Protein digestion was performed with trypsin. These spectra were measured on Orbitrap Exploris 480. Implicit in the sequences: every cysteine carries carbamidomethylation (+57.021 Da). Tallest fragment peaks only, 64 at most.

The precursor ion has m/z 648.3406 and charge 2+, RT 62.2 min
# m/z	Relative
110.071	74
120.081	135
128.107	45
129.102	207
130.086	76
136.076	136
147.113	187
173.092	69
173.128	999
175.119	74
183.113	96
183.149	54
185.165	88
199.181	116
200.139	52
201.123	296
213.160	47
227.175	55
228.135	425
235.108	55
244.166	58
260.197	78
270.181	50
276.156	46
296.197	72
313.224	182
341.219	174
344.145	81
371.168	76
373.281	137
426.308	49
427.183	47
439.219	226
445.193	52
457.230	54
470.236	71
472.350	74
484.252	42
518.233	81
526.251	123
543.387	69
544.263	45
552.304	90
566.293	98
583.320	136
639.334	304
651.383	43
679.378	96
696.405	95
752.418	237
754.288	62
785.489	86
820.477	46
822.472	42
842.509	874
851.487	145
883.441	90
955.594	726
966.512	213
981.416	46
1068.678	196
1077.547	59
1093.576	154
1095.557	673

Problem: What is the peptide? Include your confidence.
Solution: TVEDVLSIYEK 99%

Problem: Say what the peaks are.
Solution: 147.113 = y_1 | 276.156 = y_2 | 439.219 = y_3 | 552.304 = y_4 | 639.334 = y_5 | 752.418 = y_6 | 851.487 = y_7 | 966.512 = y_8 | 1095.557 = y_9 | 201.123 = b_2 | 445.193 = b_4 | 544.263 = b_5 | 129.102 = y_1-H2O | 130.086 = y_1-NH3 | 1077.547 = y_9-H2O | 183.113 = b_2-H2O | 427.183 = b_4-H2O | 526.251 = b_5-H2O | 173.128 = a_2 | 185.165 = internal VL-CO | 213.160 = internal VL | 344.145 = internal VED | 457.230 = internal EDVL | 136.076 = imm Y